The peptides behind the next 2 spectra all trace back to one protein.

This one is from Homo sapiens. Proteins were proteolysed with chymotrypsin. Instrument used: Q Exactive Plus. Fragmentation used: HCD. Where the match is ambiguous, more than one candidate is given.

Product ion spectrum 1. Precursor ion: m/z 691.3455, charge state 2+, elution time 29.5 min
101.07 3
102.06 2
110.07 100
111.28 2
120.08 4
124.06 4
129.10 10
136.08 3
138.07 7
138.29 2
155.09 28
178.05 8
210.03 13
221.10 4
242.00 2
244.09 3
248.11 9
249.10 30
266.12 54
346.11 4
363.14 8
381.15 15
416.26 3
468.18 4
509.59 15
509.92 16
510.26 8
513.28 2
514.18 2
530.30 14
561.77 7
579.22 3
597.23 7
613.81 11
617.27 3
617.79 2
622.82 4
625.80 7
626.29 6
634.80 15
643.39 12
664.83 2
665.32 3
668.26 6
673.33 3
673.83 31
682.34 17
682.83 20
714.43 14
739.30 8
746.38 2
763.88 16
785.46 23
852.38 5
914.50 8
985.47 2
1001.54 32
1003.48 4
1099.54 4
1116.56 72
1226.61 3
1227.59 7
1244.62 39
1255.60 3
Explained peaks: 416.26 is y3 | 530.30 is y4 | 643.39 is y5 | 714.43 is y6 | 785.46 is y7 | 914.50 is y8 | 1001.54 is y9 | 1116.56 is y10 | 1244.62 is y11 | 622.82 is y11 2+ | 266.12 is b2 | 381.15 is b3 | 468.18 is b4 | 597.23 is b5 | 668.26 is b6 | 739.30 is b7 | 852.38 is b8 | 561.77 is b10 2+ | 625.80 is b11 2+ | 513.28 is y4-NH3 | 1099.54 is y10-NH3 | 1226.61 is y11-H2O | 1227.59 is y11-NH3 | 613.81 is y11-H2O 2+ | 248.11 is b2-H2O | 249.10 is b2-NH3 | 363.14 is b3-H2O | 579.22 is b5-H2O | 682.34 is precursor-H2O 2+ | 682.83 is precursor-NH3 2+ | 244.09 is int. QD | 101.07 is Imm-Q | 102.06 is Imm-E | 110.07 is Imm-H
Ranking:
1. HQDSEAAINRQI	high

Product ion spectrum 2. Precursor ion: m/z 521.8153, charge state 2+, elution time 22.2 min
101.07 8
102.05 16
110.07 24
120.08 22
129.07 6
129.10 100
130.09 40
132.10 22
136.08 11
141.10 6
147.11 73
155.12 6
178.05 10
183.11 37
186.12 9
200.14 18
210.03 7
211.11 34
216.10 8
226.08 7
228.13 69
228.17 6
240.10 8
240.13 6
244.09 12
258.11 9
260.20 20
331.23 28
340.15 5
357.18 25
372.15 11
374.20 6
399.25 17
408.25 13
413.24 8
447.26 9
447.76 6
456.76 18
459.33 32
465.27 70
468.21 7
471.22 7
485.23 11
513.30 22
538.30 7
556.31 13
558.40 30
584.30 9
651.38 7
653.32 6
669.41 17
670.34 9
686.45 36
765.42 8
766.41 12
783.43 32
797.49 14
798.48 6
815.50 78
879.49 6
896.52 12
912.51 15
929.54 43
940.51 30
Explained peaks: 147.11 is y1 | 260.20 is y2 | 331.23 is y3 | 459.33 is y4 | 558.40 is y5 | 686.45 is y6 | 815.50 is y7 | 408.25 is y7 2+ | 929.54 is y8 | 465.27 is y8 2+ | 228.13 is b2 | 357.18 is b3 | 584.30 is b5 | 783.43 is b7 | 896.52 is b8 | 129.10 is y1-H2O | 130.09 is y1-NH3 | 797.49 is y7-H2O | 399.25 is y7-H2O 2+ | 912.51 is y8-NH3 | 456.76 is y8-NH3 2+ | 211.11 is b2-NH3 | 340.15 is b3-NH3 | 468.21 is b4-NH3 | 765.42 is b7-H2O | 766.41 is b7-NH3 | 879.49 is b8-NH3 | 200.14 is a2 | 556.31 is a5 | 513.30 is precursor-NH3 2+ | 216.10 is int. NE-CO | 226.08 is int. NE-H2O | 228.17 is int. VK | 240.10 is int. EQ-H2O | 244.09 is int. NE | 258.11 is int. EQ | 372.15 is int. NEQ | 471.22 is int. NEQV | 101.07 is Imm-Q | 102.05 is Imm-E
Ranking:
1. LNEQVKAIK	high

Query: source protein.
Ferritin heavy chain (FTH1, P02794).

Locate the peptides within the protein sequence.
HQDSEAAINRQI (14-25), LNEQVKAIK (139-147).

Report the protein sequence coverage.
Of the 183 residues in the protein, the peptides cover 21, or 11%.